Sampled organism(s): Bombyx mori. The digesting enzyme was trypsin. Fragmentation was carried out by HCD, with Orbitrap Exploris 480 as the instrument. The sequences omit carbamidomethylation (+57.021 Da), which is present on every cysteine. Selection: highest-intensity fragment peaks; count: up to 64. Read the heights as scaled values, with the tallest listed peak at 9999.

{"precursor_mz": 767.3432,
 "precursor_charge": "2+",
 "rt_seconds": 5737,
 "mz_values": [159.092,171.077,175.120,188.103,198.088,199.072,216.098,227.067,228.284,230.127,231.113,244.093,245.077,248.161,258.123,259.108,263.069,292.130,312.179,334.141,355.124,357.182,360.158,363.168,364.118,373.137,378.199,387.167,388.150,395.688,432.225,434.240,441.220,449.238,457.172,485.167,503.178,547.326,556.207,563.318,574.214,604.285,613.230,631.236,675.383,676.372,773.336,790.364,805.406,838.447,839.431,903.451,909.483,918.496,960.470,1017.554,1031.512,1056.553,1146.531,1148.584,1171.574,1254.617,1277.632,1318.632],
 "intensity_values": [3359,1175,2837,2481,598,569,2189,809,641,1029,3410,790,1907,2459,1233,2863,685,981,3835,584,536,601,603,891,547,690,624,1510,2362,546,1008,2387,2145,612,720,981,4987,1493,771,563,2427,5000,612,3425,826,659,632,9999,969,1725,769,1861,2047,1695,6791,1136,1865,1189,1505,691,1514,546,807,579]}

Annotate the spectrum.
175.120 (y1), 312.179 (y2), 441.220 (y3), 604.285 (y4), 790.364 (y5), 903.451 (y6), 960.470 (y7), 1031.512 (y8), 1146.531 (y9), 259.108 (b2), 388.150 (b3), 503.178 (b4), 574.214 (b5), 631.236 (b6), 773.336 (y5-NH3), 485.167 (b4-H2O), 556.207 (b5-H2O), 613.230 (b6-H2O), 231.113 (a2), 360.158 (a3), 227.067 (internal ED-H2O), 244.093 (internal DAG), 245.077 (internal ED), 373.137 (internal EDAG), 159.092 (immonium W)

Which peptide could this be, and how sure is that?
[Gln->pyro-Glu]-QFEDAGIWYEHR
Probability: 0.99
Alternative assignments: none found
Probable second peptide in the scan: NTM[Oxidation]DFAYQLWTK (2+, m/z 767.36): 216.098 (b2), 248.161 (y2), 434.240 (y3), 547.326 (y4), 675.383 (y5), 838.447 (y6), 909.483 (y7), 1056.553 (y8), 1171.574 (y9)